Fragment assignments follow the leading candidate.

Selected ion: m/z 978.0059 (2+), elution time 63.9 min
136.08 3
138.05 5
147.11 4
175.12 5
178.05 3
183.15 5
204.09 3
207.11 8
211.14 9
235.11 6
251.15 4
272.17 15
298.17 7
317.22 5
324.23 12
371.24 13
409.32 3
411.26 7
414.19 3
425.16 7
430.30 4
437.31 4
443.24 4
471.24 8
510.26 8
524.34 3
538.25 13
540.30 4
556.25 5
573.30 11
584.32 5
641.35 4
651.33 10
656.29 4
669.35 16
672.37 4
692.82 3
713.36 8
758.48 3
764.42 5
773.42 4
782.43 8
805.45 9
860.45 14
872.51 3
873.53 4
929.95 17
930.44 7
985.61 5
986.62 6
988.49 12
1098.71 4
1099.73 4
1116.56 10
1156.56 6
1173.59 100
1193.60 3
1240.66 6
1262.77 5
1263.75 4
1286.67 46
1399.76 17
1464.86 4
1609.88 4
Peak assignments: 175.12 [y1 +R] | 272.17 [y2 +P] | 371.24 [y3 +V] | 573.30 [y5 +SD] | 672.37 [y6 +V] | 773.42 [y7 +T] | 860.45 [y8 +S] | 1116.56 [y10 +QQ] | 1173.59 [y11 +G] | 1286.67 [y12 +I] | 1399.76 [y13 +L] | 805.45 [y15^2 +PL] | 669.35 [b6] | 782.43 [b7 +I] | 1156.56 [y11-NH3] | 425.16 [b4-H2O] | 538.25 [b5-H2O] | 651.33 [b6-H2O] | 764.42 [b7-H2O] | 641.35 [a6] | 183.15 [internal PL-CO] | 211.14 [internal PL] | 298.17 [internal SPL] | 324.23 [internal PLL] | 411.26 [internal SPLL] | 437.31 [internal PLLI]
Sequence: EESPLLIGQQSTVSDVPR (99%)
Modifications: none | Mass error: -1.8 ppm | Matched intensity: 65% | Cleavages seen: 12 of 17 | From protein: Fibronectin (FN1, P02751) | Location: 1526-1543 | Taxon: Homo sapiens | Measured neutral mass: 1953.997 Da

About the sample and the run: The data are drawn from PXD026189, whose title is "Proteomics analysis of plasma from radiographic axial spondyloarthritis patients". Sample: Homo sapiens. Sample conditions: material: depleted plasma; treatment: adalimumab; clinical group: axial spondyloarthritis, non-responder. For digestion, trypsin was used. The instrument used was Q Exactive HF.